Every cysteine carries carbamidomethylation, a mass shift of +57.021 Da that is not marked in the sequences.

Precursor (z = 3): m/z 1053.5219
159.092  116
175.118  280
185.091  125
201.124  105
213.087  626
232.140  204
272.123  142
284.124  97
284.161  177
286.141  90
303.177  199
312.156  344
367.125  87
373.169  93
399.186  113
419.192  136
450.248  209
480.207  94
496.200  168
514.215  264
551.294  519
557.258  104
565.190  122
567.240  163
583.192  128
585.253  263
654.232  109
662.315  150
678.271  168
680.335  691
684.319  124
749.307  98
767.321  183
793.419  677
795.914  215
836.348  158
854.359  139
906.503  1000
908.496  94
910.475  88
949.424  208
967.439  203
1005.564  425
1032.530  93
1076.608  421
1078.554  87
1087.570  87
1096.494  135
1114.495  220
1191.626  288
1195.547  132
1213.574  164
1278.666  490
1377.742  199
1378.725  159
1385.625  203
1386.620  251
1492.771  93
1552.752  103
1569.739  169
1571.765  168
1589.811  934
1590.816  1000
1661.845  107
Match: ASEN[-17.0265]GPDLSIFVGDLAPDVSDAVLLETFAGR, likely
Precursor neutral mass: 3157.544 Da
Ion assignments:
- 175.118: y1
- 185.091: internal PD-CO
- 201.124: internal LS
- 213.087: internal PD
- 232.140: y2
- 272.123: internal VGD
- 284.124: internal APD
- 286.141: internal GDL
- 303.177: y3
- 312.156: internal PDV
- 367.125: b4-H2O
- 373.169: internal VSDA
- 399.186: internal PDVS
- 419.192: internal FVGD
- 450.248: y4
- 514.215: internal PDVSD
- 551.294: y5
- 585.253: internal PDVSDA
- 654.232: b7
- 662.315: y6-H2O
- 680.335: y6
- 749.307: b8-H2O
- 767.321: b8
- 793.419: y7
- 836.348: b9-H2O
- 854.359: b9
- 906.503: y8
- 949.424: b10-H2O
- 967.439: b10
- 1005.564: y9
- 1076.608: y10
- 1087.570: y21-H2O++
- 1096.494: b11-H2O
- 1114.495: b11
- 1191.626: y11
- 1195.547: b12-H2O
- 1213.574: b12
- 1278.666: y12
- 1377.742: y13
- 1378.725: y27-H2O++
- 1385.625: b14
- 1386.620: b14 13C
- 1492.771: y14
- 1569.739: b16
- 1589.811: y15
- 1590.816: y15 13C

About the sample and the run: Organism: Arabidopsis thaliana. Digestion was done with trypsin.